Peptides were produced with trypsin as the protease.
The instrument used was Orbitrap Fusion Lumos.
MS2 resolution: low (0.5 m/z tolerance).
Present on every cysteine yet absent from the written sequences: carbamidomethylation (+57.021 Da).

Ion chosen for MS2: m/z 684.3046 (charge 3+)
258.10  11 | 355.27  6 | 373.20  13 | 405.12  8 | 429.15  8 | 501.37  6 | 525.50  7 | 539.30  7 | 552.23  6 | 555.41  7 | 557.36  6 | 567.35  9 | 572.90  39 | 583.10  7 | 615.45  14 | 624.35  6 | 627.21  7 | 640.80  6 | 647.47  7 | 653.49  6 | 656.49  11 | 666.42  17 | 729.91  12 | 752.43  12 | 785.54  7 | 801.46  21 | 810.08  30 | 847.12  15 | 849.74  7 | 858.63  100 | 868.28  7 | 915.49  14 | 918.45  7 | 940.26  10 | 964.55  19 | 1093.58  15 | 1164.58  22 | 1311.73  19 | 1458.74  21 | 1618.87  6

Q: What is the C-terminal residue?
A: It is lysine (K).

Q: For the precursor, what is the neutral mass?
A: Taking the proton mass 1.00728 off the m/z and then multiplying by 3 gives 2049.892 Da.

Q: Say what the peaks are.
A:
373.20	y3
501.37	y4
615.45	y5
801.46	y6
964.55	y7
1093.58	y8
1164.58	y9
583.10	y9^2
1311.73	y10
656.49	y10^2
1458.74	y11
729.91	y11^2
1618.87	y12
810.08	y12^2
858.63	y13^2
572.90	y13^3
940.26	y14^2
627.21	y14^3
258.10	y2-H2O
355.27	y3-H2O
647.47	y10-H2O^2
405.12	a4

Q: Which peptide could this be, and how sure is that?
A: GDYPCFFAEYWNKPEK (0.99)

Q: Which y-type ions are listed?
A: y3, y4, y5, y6, y7, y8, y9, y10, y11, y12, y13 and y14.